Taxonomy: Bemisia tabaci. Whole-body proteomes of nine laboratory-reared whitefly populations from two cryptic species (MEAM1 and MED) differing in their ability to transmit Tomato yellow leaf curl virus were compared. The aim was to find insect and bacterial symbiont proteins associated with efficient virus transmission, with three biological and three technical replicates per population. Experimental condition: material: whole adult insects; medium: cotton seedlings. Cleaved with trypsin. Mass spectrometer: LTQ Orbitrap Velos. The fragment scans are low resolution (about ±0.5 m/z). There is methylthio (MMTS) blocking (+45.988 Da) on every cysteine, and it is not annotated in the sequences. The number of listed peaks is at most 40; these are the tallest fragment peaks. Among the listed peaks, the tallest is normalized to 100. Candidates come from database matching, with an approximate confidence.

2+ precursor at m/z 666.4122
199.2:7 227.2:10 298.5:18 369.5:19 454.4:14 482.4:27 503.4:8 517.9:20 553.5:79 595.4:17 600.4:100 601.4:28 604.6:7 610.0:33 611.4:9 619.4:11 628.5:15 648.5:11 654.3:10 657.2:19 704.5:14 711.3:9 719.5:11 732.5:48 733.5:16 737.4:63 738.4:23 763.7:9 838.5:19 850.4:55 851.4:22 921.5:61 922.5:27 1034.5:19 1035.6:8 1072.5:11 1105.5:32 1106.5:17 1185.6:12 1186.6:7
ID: ILALALHPGWLK [almost certain, 99%]
Chemical formula: C66H106N16O13 | Mass error: -2.0 ppm | Protein: C-factor (BEMITA_LOCUS12832, A0A9P0ANV5) | Species: Bemisia tabaci | Order not fixed by the main ion series: G9-W10
Peak identities:
199.2 7 a(2)+
227.2 10 b(2)+
298.5 18 none
369.5 19 y(6)++
454.4 14 a(5)+
482.4 27 b(5)+
503.4 8 y(4)+
517.9 20 y(9)++
553.5 79 y(10)++
595.4 17 b(6)+
600.4 100 y(5)+
601.4 28 y(5)+ M+1
604.6 7 none
610.0 33 y(11)++
611.4 9 none
619.4 11 none
628.5 15 none
648.5 11 none
654.3 10 none
657.2 19 parent-H2O++
704.5 14 none
711.3 9 none
719.5 11 none
732.5 48 b(7)+
733.5 16 b(7)+ M+1
737.4 63 y(6)+
738.4 23 y(6)+ M+1
763.7 9 none
838.5 19 none
850.4 55 y(7)+
851.4 22 y(7)+ M+1
921.5 61 y(8)+
922.5 27 y(8)+ M+1
1034.5 19 y(9)+
1035.6 8 y(9)+ M+1
1072.5 11 b(10)+
1105.5 32 y(10)+
1106.5 17 y(10)+ M+1
1185.6 12 b(11)+
1186.6 7 b(11)+ M+1